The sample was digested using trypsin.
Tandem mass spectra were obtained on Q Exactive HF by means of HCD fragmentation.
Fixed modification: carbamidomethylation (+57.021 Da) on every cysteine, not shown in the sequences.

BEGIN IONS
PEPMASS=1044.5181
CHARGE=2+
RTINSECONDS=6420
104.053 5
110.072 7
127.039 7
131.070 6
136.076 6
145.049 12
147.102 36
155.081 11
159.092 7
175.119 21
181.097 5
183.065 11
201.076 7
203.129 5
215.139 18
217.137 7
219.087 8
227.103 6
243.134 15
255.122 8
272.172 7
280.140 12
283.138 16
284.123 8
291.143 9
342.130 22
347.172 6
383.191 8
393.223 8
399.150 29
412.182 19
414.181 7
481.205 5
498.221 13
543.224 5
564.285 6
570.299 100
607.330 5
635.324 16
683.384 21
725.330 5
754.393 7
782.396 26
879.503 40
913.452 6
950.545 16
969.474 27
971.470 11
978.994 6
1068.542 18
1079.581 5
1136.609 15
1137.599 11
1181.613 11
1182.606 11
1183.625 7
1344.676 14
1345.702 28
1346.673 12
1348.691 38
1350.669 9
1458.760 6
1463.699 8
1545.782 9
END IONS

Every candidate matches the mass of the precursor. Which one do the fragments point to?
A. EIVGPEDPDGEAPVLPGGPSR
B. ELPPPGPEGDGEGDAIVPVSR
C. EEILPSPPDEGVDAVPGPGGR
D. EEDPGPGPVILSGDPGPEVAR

Choice A, EIVGPEDPDGEAPVLPGGPSR.

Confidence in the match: 0.99
Peak identities:
y6: 570.30
y9: 879.50
y14: 1348.69
int. GPED: 399.15
int. PED: 342.13
y7: 683.38
y1: 175.12
a2: 215.14
y10: 950.55
b2: 243.13
y12: 1136.61
y20-NH3^2+: 971.47
y15: 1463.70
int. VGPE: 383.19
int. GPE: 284.12
y11: 1079.58
Likely interfering peptide: MPGQESIYLVGTEEGAIHR [z=2] - b4 414.18, b5 543.22, y9 969.47, y10 1068.54